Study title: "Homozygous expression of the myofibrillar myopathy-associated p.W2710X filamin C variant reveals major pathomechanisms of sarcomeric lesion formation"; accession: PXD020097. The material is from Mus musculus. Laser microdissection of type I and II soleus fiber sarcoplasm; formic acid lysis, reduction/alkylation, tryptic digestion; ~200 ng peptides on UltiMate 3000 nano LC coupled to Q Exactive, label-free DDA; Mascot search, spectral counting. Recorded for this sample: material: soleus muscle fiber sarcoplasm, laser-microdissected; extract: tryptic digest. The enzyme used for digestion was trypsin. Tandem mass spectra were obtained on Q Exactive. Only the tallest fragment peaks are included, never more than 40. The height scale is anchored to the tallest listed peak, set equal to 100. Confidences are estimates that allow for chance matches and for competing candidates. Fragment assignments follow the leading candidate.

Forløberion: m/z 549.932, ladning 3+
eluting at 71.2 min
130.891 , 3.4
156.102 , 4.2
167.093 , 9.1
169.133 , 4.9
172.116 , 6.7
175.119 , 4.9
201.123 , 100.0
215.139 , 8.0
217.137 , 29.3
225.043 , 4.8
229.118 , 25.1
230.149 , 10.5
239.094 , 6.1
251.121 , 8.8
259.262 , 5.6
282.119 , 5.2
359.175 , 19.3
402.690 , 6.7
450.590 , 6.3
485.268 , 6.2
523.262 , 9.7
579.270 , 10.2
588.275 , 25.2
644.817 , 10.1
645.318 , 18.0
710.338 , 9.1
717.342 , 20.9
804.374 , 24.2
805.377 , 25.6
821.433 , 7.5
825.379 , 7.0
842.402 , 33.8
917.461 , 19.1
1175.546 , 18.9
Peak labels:
- 175.12: y1+
- 523.26: y4+
- 717.34: y5+
- 359.18: y5++
- 804.37: y6+
- 402.69: y6++
- 917.46: y7+
- 1175.55: y9+
- 588.28: y9++
- 644.82: y10++
- 710.34: y11++
- 229.12: b2+
- 579.27: y9-H2O++
- 201.12: a2+
- 282.12: internal SH(+57.02)
Proposed peptide: DIMIEELSH(+57.02)FSNR (high)
Mods: carbamidomethylation on H9
Calculated monoisotopic mass: 1646.7723 Da
Backbone bonds with an ion: 8 of 12
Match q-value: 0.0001
Protein: Myozenin-2 (Myoz2, Q9JJW5)
Residues: 41-53
Neutral mass: 1646.774 Da
Order not shown by the fragments: D1-I2, F10-N12